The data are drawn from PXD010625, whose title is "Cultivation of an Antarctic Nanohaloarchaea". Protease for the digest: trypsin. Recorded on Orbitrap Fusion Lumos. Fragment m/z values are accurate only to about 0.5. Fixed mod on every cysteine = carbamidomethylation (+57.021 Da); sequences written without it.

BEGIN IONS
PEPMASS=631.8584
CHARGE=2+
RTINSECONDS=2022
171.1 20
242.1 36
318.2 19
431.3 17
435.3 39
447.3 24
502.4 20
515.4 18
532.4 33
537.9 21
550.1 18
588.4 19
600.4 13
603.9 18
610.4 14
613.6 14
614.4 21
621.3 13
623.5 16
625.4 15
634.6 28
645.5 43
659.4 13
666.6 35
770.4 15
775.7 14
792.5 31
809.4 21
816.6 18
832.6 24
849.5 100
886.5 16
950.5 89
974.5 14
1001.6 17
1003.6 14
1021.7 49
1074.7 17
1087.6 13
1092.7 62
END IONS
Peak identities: 318.2 is y3, 431.3 is y4, 532.4 is y5, 645.5 is y6, 792.5 is y7, 849.5 is y8, 950.5 is y9, 1021.7 is y10, 1092.7 is y11, 171.1 is b2, 242.1 is b3, 515.4 is y5-NH3, 1003.6 is y10-H2O, 502.4 is y10-H2O(2+), 1074.7 is y11-H2O, 600.4 is b7-H2O
Best match: GIAATGFITINGK - 99%
Modified residues: none | Mass error: -0.6 ppm | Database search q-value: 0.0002 | Measured neutral mass: 1261.702 Da